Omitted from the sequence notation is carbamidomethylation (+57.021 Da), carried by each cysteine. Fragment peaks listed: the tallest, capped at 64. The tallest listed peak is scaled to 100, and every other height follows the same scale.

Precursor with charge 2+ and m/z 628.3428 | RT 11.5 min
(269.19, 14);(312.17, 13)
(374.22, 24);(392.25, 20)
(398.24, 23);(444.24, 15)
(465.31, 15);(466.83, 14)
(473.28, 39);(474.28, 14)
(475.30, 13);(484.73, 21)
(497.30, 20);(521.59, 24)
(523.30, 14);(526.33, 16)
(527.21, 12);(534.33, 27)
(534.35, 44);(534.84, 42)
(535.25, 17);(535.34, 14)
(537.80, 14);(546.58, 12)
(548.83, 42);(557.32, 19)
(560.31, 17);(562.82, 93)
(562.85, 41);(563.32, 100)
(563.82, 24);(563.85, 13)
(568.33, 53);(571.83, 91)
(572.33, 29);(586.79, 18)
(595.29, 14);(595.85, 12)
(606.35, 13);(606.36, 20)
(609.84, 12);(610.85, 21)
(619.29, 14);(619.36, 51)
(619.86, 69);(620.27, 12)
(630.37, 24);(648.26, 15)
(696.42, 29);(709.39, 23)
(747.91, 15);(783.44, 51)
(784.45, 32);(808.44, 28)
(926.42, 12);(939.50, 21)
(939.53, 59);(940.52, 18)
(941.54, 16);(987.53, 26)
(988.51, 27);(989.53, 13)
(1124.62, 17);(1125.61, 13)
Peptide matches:
1. MGKGVSKAVEHI	0.99
Monoisotopic mass: 1254.6754 Da | Mass error: -3.5 ppm | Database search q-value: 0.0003 | Protein's organism: Homo sapiens | Order not fixed by the main ion series: M1-G2, H11-I12
Peak assignments: 562.82 = y11++ or b11++, 939.53 = y9, 568.33 = y5, 783.44 = y7, 619.36 = prec-H2O++, 534.35 = y10++, 473.28 = b5, 784.45 = y7 isotope, 696.42 = y6, 987.53 = b10, 374.22 = b4, 398.24 = y3, 392.25 = y7++, 497.30 = y4, 940.52 = y9 isotope, 560.31 = b6, 1124.62 = y11 or b11, 474.28 = b5 isotope, 269.19 = y2

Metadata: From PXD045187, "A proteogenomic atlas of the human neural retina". The sample under study is from Homo sapiens. Sample details: material: neural retina; clinical group: healthy (no visual impairment). Cleavage enzyme: chymotrypsin. Recorded on timsTOF Pro 2. Fragments were measured at unit resolution, so match them within 0.5 m/z.